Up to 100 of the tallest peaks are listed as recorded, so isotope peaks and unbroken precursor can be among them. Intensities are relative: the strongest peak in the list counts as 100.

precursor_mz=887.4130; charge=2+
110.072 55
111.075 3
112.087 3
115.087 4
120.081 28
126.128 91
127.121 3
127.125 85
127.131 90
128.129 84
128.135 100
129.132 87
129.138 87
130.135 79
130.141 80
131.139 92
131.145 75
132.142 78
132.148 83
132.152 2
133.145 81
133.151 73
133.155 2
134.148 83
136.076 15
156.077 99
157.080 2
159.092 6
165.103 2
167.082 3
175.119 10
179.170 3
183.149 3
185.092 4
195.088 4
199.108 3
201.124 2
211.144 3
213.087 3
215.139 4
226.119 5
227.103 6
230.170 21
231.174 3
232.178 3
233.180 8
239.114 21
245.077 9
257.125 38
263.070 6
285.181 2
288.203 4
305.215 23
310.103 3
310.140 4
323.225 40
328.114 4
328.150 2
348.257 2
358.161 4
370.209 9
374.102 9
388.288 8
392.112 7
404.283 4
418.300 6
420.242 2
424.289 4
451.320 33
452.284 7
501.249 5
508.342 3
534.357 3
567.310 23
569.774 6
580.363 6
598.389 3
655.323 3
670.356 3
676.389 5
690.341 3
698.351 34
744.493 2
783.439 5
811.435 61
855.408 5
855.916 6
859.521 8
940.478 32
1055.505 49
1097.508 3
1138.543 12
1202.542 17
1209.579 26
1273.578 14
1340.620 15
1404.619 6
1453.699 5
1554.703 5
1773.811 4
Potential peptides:
#1 (+304.21)-FDMIEDM(+15.99)AMLTH (0.99)
Modified residues: a TMTpro tag on the N-terminus and oxidation on M7
Chemical formula: C70[13C]7H121N15[15N]2O24S3
Calculated monoisotopic mass: 1772.8108 Da
Precursor error: +0.4 ppm
Bond coverage: 11 of 11
Precursor neutral mass: 1772.811 Da
Order taken from the database: none
Fragment annotation: 128.14 reporter ion, 156.08 y1, 131.14 reporter ion, 126.13 reporter ion, 127.13 reporter ion, 129.13 reporter ion, 129.14 reporter ion, 127.13 reporter ion, 128.13 reporter ion, 134.15 reporter ion, 132.15 reporter ion, 133.15 reporter ion, 130.14 reporter ion, 130.14 reporter ion, 132.14 reporter ion, 131.15 reporter ion, 133.15 reporter ion, 811.44 b4, 110.07 imm(H), 1055.51 b6, 257.13 y2, 698.35 b3, 940.48 b5, 120.08 imm(F), 1209.58 b8-64, 305.22 cleaved tag, 567.31 b2, 239.11 y2-18, 1202.54 b7, 1340.62 b9-64, 1273.58 b8, 1138.54 b7-64, 245.08 int. ED, 374.10 int. EDM(+15.99)-18, 370.21 y3, 452.28 b1, 392.11 int. EDM(+15.99), 1404.62 b9, 263.07 int. DM(+15.99), 501.25 y4, 1453.70 b10-64, 783.44 a4, 215.14 int. LT, 424.29 a1, 1773.81 prec, 358.16 int. IED, 670.36 a3, 111.08 imm(H) isotope, 127.12 reporter ion, 655.32 y6-64, 157.08 y1 isotope, 132.15 reporter ion, 133.16 reporter ion

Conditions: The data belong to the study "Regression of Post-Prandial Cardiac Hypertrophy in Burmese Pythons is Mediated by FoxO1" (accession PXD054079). Species of origin: Python bivittatus. Protein cleavage by trypsin. The peptides were measured on Q Exactive HF-X. Peaks come from MaxQuant's processed lists, in which most multiply charged fragments are given as 1+.